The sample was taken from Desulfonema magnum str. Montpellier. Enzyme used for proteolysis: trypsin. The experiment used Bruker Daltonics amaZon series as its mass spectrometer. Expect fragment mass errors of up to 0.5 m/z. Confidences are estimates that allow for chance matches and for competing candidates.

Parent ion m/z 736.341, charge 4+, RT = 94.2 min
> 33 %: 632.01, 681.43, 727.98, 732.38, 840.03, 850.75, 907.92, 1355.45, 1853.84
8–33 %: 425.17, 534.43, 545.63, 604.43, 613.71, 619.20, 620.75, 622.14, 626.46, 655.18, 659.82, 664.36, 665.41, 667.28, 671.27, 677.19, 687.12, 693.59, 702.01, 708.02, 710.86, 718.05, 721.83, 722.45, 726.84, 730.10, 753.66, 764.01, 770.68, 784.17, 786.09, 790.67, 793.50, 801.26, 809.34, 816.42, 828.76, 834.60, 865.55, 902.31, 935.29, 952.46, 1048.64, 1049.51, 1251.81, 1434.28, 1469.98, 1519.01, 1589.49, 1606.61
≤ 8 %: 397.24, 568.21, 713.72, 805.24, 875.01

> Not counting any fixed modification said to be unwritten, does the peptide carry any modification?
None.

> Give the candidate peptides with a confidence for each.
GYGFIEHEDGHDIFVHHSAINSTGFR 99%

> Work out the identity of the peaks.
397.24 a4, 425.17 b4, 613.71 y11²⁺ or y16³⁺, 622.14 b11²⁺, 664.36 y6-NH3 or b17³⁺, 667.28 b6, 681.43 y6, 693.59 b18³⁺, 713.72 y19³⁺, 726.84 b13-H2O²⁺, 727.98 y13-H2O²⁺, 793.50 y14²⁺, 809.34 b14²⁺, 840.03 y22³⁺, 850.75 y15²⁺, 865.55 y8, 952.46 y9, 1048.64 b9, 1049.51 b9 M+1, 1434.28 y25-H2O²⁺, 1853.84 b16